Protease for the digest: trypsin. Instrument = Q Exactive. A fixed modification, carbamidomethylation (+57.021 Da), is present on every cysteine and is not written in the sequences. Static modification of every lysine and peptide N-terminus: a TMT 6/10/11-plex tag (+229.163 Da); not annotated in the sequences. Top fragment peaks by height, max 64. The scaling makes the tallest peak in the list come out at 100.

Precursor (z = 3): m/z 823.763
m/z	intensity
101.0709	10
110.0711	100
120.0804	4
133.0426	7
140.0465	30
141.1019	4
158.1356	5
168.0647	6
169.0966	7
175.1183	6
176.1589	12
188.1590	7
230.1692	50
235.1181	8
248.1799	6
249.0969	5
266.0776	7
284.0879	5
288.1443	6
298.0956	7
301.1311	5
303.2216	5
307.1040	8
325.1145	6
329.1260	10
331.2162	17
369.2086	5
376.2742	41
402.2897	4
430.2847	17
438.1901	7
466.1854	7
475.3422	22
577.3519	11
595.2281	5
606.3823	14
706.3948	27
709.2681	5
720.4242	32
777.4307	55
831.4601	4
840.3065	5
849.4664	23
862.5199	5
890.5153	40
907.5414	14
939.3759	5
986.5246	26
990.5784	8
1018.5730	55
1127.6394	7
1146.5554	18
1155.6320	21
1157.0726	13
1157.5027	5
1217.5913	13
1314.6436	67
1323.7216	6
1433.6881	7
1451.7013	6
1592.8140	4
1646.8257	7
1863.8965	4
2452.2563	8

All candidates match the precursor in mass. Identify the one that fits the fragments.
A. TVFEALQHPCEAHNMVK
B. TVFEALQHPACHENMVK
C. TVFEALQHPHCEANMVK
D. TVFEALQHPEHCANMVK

B, TVFEALQHPACHENMVK.

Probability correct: 0.99
Marked peaks: {"imm(H)": 110.0711, "y9": 1314.6436, "b7": 1018.5730, "b5": 777.4307, "whole tag": 230.1692, "y1": 376.2742, "b6": 890.5153, "y4": 720.4242, "b4": 706.3948, "y6": 986.5246, "y5": 849.4664, "y2": 475.3422, "b8": 1155.6320, "y7": 1146.5554, "b1": 331.2162, "b2": 430.2847, "y3": 606.3823, "y8": 1217.5913, "b3": 577.3519, "internal PAC": 329.1260, "imm(Q)": 101.0709, "a7": 990.5784, "internal HP": 235.1181, "imm(C(cam))": 133.0426, "y10-H2O": 1433.6881, "internal CH": 298.0956, "internal PA": 169.0966, "internal HPAC": 466.1854, "a8": 1127.6394, "y10": 1451.7013, "b10": 1323.7216, "internal PACHE": 595.2281, "a1": 303.2216, "internal PACHEN": 709.2681, "a6": 862.5199, "a2": 402.2897, "imm(F)": 120.0804, "internal PA-CO": 141.1019, "b14": 1863.8965, "y5-H2O": 831.4601}